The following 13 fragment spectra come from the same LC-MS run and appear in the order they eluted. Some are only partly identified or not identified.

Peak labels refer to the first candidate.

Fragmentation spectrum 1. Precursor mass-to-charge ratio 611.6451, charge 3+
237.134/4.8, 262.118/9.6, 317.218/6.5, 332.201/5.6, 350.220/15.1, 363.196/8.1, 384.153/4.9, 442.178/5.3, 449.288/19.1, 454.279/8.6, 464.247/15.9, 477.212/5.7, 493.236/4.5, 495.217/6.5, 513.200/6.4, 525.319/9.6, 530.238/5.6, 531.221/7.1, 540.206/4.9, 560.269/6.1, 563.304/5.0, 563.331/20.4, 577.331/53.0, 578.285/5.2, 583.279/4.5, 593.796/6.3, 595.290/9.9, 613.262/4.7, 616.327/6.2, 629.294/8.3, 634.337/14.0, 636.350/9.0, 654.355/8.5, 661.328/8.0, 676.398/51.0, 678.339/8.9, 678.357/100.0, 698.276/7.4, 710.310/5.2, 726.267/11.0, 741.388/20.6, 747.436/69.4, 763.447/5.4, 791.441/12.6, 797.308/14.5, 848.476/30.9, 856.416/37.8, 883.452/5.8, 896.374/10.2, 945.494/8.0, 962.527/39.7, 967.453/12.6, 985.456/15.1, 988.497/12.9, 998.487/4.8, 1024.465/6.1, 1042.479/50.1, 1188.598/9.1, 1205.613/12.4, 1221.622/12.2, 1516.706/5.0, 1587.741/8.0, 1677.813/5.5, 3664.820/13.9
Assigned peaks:
mz,ion
317.218,y3 +AVK
454.279,y4 +H
525.319,y5 +A
654.355,y6 +E
741.388,y7 +S
856.416,y8 +D
985.456,y9 +E
493.236,y9(2+)
1042.479,y10 +G
578.285,y11(2+) +L
237.134,b2 +HV
350.220,b3 +I
449.288,b4 +V
563.331,b5 +N
678.357,b6 +D
791.441,b7 +L
1516.706,b14
1587.741,b15 +A
636.350,y6-H2O
967.453,y9-H2O
1024.465,y10-H2O
661.328,b6-NH3
763.447,a7
Proposed sequence: HVIVNDLGEDSEAHAVK
Assignment confidence: 99%
Lower-ranked matches: -
Probable second peptide in the scan: FNNTAVLTSTR (2+, m/z 612.32): b2 262.118, y3 363.196, y4 464.247, b4 477.212, y5 577.331, y6 676.398, y7 747.436, y9 962.527

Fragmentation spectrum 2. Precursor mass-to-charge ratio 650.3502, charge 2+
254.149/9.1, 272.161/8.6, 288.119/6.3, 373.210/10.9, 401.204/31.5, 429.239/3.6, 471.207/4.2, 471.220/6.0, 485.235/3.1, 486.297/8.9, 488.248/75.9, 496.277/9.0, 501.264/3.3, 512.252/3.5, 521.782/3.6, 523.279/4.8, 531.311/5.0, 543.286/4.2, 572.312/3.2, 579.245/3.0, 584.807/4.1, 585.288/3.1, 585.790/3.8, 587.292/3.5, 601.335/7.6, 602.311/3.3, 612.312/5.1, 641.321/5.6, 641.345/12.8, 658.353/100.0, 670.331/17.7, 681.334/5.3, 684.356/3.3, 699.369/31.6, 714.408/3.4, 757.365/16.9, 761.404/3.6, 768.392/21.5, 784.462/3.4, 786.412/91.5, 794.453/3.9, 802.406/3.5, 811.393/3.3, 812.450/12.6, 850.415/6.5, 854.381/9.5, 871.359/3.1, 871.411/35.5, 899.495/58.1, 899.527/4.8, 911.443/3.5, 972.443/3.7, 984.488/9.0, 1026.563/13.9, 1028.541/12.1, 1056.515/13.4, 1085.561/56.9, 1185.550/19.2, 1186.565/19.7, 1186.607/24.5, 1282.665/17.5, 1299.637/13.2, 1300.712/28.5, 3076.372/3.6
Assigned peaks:
mz,ion
488.248,y4
601.335,y5 +L
658.353,y6 +G
786.412,y7 +Q
899.495,y8 +L
1028.541,y9 +E
1085.561,y10 +G
543.286,y10(2+)
1186.607,y11 +T
272.161,b3 +ITG
401.204,b4 +E
699.369,b7 +LQG
812.450,b8 +L
471.220,y4-NH3
641.321,y6-NH3
584.807,y11-H2O(2+)
254.149,b3-H2O
496.277,b5-H2O
373.210,a4
784.462,a8
641.345,p-H2O(2+)
288.119,internal-TGE
Proposed sequence: ITGELQGLPTDR
Assignment confidence: 99%
Lower-ranked matches: -

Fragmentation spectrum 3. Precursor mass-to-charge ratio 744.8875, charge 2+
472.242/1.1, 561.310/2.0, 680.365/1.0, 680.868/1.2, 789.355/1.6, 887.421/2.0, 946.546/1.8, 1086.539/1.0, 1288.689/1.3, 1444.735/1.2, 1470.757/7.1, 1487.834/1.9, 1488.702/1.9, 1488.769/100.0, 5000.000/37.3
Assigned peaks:
mz,ion
561.310,y4
1288.689,y11
680.365,y12(2+) +A
472.242,b5
887.421,y7-NH3
1086.539,y9-H2O
1488.769,p
680.868,y12(2+) M+1
Proposed sequence: EAALSLVEDETRR
Assignment confidence: 90%
Lower-ranked matches: -

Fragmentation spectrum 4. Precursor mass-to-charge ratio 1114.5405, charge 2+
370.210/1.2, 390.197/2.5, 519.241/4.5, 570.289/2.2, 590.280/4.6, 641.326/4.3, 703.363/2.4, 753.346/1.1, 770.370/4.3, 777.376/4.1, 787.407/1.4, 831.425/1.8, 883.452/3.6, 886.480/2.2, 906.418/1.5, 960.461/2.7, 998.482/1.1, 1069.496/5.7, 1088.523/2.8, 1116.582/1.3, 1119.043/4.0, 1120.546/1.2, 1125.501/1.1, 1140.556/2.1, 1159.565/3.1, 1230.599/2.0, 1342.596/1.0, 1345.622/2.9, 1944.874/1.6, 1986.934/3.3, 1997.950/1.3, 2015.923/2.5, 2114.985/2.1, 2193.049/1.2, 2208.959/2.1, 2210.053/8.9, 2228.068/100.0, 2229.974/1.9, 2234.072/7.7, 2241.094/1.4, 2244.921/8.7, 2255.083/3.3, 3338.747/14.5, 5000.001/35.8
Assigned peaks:
mz,ion
777.376,y7
906.418,y8 +E
1342.596,y11 +C[Carbamidomethyl]IY
1944.874,y17
2015.923,y18 +A
2114.985,y19 +V
787.407,b8
886.480,b9 +V
2228.068,p
Proposed sequence: IVAGFGNQVC[Carbamidomethyl]IYEPTSTSER
Assignment confidence: 90%
Lower-ranked matches: -

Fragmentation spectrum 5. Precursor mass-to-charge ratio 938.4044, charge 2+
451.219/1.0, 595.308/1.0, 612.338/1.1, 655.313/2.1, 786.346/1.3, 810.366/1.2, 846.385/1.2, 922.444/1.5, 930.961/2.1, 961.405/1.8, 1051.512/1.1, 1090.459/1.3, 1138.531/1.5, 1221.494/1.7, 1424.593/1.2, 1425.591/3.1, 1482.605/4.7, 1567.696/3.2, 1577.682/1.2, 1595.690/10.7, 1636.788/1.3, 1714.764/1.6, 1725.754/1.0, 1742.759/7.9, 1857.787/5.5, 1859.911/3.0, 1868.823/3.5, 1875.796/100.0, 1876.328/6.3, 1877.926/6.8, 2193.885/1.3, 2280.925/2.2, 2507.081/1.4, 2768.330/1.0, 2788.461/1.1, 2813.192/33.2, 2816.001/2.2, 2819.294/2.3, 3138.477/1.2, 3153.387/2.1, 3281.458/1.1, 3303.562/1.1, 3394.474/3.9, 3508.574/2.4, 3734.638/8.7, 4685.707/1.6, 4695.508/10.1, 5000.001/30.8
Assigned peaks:
mz,ion
451.219,y4
655.313,y6 +GF
786.346,y7 +M
846.385,b7
961.405,b8 +D
1090.459,b9 +E
1221.494,b10 +M
1425.591,b12 +GF
1482.605,b13 +G
1595.690,b14 +L
1742.759,b15 +F
1577.682,b14-H2O
1567.696,a14
1714.764,a15
1875.796,p
Proposed sequence: KEEKESDDEMGFGLFD
Assignment confidence: 90%
Lower-ranked matches: -

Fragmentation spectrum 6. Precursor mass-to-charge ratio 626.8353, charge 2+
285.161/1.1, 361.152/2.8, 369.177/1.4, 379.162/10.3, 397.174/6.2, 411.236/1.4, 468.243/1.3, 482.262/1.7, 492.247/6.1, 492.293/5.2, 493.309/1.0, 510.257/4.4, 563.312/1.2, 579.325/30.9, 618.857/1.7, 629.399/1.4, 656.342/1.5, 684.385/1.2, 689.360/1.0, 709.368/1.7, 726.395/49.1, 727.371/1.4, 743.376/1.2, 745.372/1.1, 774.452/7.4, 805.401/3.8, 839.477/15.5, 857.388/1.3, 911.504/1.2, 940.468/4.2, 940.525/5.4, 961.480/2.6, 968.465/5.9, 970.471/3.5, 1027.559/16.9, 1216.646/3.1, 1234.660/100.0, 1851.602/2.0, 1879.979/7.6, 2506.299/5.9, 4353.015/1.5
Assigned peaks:
mz,ion
492.293,y4
579.325,y5 +S
726.395,y6 +F
839.477,y7 +L
940.525,y8 +T
1027.559,y9 +S
709.368,y6-NH3
411.236,y7-H2O(2+)
397.174,b4-NH3
510.257,b5-NH3
656.342,b6-H2O
743.376,b7-H2O
961.480,b9-H2O
Proposed sequence: QPSTLFSFAVR
Assignment confidence: 99%
Lower-ranked matches: -
Probable second peptide in the scan: IREWYGYHFPELIR (3+, m/z 626.99): y6 774.452, b6 805.401, y7 911.504, b7 968.465

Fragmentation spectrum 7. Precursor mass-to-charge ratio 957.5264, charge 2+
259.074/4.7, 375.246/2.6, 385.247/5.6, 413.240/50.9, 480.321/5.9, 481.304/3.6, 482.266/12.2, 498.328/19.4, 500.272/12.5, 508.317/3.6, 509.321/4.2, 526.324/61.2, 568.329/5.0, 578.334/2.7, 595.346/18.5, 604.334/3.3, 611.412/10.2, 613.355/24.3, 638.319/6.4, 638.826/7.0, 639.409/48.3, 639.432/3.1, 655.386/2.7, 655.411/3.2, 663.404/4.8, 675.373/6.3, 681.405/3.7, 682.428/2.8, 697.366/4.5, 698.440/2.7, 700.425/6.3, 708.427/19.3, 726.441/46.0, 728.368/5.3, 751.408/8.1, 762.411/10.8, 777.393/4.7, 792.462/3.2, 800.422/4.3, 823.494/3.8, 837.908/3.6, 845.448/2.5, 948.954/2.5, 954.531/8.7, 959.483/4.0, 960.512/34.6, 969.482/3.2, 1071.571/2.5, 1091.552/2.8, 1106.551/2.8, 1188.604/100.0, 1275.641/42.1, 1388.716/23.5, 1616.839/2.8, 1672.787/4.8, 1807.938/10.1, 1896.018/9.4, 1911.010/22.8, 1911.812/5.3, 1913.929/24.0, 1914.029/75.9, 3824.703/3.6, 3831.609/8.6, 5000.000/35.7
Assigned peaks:
mz,ion
675.373,y6
762.411,y7 +S
960.512,y9 +PT
1091.552,y10 +M
1188.604,y11 +P
1275.641,y12 +S
638.319,y12(2+)
1388.716,y13 +L
751.408,y14(2+) +I
1616.839,y15 +D
413.240,b4
526.324,b5 +I
639.409,b6 +L
726.441,b7 +S
823.494,b8 +P
954.531,b9 +M
845.448,y8-H2O
508.317,b5-H2O
708.427,b7-H2O
385.247,a4
498.328,a5
611.412,a6
698.440,a7
1914.029,p
638.826,y12(2+) M+1
Proposed sequence: LIADILSPMPTSATQSIR
Assignment confidence: 99%
Lower-ranked matches: -

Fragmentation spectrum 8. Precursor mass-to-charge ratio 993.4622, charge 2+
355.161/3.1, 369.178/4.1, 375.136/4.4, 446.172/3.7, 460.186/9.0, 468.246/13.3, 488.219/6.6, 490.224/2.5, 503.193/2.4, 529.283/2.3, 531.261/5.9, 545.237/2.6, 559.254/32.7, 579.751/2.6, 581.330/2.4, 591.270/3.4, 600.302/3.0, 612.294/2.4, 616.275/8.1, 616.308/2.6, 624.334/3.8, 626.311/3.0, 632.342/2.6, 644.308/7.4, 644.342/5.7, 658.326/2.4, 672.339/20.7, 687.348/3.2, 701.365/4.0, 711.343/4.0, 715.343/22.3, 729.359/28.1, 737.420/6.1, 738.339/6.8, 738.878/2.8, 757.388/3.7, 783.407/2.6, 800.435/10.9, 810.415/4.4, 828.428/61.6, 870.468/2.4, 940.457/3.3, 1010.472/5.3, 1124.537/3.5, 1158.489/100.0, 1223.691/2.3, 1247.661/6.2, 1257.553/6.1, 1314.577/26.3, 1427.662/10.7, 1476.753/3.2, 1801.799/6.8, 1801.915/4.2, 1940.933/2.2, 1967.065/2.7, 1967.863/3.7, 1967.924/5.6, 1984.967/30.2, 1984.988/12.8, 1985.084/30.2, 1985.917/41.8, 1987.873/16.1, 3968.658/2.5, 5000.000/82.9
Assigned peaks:
mz,ion
490.224,y4
591.270,y5 +T
738.339,y6 +F
1158.489,y9 +PC[Carbamidomethyl]Y
579.751,y9(2+)
1257.553,y10 +V
1314.577,y11 +G
1427.662,y12 +I
1801.799,y15 +DC[Carbamidomethyl]V
460.186,b4
559.254,b5 +V
672.339,b6 +I
729.359,b7 +G
828.428,b8 +V
711.343,b7-H2O
810.415,b8-H2O
531.261,a5
644.342,a6
701.365,a7
800.435,a8
1985.917,p
375.136,internal-DC[Carbamidomethyl]V
488.219,internal-IDC[Carbamidomethyl]V
Proposed sequence: AIDC[Carbamidomethyl]VIGVPC[Carbamidomethyl]YFTDAER
Assignment confidence: 99%
Lower-ranked matches: -

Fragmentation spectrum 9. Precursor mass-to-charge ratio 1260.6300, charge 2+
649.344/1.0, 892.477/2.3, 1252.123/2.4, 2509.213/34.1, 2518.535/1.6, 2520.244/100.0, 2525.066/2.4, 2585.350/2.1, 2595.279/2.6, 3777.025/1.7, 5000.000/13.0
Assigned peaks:
mz,ion
892.477,y8
649.344,b7
1252.123,p-NH3(2+)
2520.244,p
Proposed sequence: AAHALANPTDYENLFPGLVDTYK
Assignment confidence: 60%
Lower-ranked matches: -

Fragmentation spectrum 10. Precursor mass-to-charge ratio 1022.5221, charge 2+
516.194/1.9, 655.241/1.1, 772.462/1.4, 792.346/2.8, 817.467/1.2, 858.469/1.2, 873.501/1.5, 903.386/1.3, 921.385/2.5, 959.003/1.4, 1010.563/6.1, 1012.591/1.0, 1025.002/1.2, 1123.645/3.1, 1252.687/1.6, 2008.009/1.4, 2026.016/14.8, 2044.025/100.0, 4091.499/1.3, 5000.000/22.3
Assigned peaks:
mz,ion
772.462,y6
873.501,y7 +T
1010.563,y8 +H
1123.645,y9 +I
1252.687,y10 +E
516.194,b5
792.346,b7 +YL
921.385,b8 +E
903.386,b8-H2O
2044.025,p
Proposed sequence: EEAGEYLEIHTLEEIIR
Assignment confidence: 90%
Lower-ranked matches: -

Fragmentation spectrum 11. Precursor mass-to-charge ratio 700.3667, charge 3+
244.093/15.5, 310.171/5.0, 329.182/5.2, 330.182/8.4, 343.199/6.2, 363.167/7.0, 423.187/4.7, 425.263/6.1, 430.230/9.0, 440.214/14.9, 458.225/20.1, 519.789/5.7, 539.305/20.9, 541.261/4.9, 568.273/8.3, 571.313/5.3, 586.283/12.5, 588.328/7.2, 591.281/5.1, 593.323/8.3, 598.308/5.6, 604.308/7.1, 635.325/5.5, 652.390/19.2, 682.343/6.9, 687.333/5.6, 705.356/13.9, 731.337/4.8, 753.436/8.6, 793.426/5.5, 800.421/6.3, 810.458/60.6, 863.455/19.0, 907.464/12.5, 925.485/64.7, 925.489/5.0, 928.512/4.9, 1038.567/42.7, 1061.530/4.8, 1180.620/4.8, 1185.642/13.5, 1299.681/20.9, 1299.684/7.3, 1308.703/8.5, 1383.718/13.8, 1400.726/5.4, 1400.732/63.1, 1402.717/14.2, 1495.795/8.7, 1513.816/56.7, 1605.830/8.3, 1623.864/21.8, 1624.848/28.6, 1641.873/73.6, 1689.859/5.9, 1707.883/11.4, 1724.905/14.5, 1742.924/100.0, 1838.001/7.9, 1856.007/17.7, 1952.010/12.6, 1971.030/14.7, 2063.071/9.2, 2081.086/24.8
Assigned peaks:
mz,ion
425.263,y3 +HIR
539.305,y4 +N
652.390,y5 +L
753.436,y6 +T
810.458,y7 +G
925.485,y8 +D
1038.567,y9 +L
519.789,y9(2+)
1185.642,y10 +F
593.323,y10(2+)
1299.681,y11 +N
1400.726,y12 +T
1513.816,y13 +L
1641.873,y14 +Q
1742.924,y15 +T
1856.007,y16 +L
928.512,y16(2+)
1971.030,y17 +D
244.093,b3 +GAD
458.225,b5 +LT
586.283,b6 +Q
800.421,b8 +LT
1061.530,b10 +NF
793.426,y7-NH3
1495.795,y13-H2O
1623.864,y14-H2O
1624.848,y14-NH3
1724.905,y15-H2O
863.455,y15-NH3(2+)
1838.001,y16-H2O
440.214,b5-H2O
568.273,b6-H2O
682.343,b7-NH3
430.230,a5
329.182,internal-LTN
343.199,internal-LTQ
363.167,internal-TNF
Proposed sequence: GADLTQLTNFLDGTLNHIR
Assignment confidence: 99%
Lower-ranked matches: -

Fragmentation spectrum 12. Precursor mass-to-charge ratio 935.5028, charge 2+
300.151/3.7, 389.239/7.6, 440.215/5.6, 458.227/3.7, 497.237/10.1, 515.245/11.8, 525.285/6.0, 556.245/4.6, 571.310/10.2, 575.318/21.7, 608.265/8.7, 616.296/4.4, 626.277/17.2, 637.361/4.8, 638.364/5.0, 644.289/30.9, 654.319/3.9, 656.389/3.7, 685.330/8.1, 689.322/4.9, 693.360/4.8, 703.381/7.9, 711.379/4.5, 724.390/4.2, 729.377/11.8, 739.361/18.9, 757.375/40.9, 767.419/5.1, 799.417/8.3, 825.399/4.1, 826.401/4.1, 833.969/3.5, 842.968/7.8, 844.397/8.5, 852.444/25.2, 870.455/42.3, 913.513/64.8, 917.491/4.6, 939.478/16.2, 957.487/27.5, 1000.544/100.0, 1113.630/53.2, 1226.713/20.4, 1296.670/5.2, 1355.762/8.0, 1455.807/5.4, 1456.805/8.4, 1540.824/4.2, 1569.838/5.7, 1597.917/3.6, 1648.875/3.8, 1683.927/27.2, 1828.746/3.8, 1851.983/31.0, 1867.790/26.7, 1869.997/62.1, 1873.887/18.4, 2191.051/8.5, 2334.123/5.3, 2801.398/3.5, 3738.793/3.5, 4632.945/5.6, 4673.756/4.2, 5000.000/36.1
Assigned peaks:
mz,ion
1000.544,y8
1113.630,y9 +L
1226.713,y10 +L
1355.762,y11 +E
1456.805,y12 +T
1683.927,y15 +LGG
515.245,b6
644.289,b7 +E
757.375,b8 +L
870.455,b9 +L
497.237,b6-H2O
626.277,b7-H2O
739.361,b8-H2O
852.444,b9-H2O
616.296,a7
729.377,a8
1869.997,p
525.285,internal-PLQW
638.364,internal-PLQWL
Proposed sequence: ADLGGTELLTPLQWLDK
Assignment confidence: 90%
Lower-ranked matches: -

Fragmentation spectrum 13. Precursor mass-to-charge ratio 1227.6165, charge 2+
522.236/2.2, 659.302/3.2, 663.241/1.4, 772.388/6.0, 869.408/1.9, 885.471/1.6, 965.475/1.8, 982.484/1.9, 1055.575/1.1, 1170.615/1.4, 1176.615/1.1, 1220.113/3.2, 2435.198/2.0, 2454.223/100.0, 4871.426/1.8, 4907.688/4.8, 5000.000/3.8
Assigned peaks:
mz,ion
965.475,y8
663.241,b5
2454.223,p
Proposed sequence: TMDWELDFLKPLTIDVDFQK
Assignment confidence: 60%
Lower-ranked matches: -

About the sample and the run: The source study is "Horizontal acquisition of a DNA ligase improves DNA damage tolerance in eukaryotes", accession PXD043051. The analysed material came from Adineta vaga. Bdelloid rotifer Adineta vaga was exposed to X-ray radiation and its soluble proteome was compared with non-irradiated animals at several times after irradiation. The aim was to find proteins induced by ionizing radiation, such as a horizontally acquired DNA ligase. Sample conditions: material: whole animal soluble protein extract. The peptides result from digestion with trypsin. MS instrument: timsTOF Pro.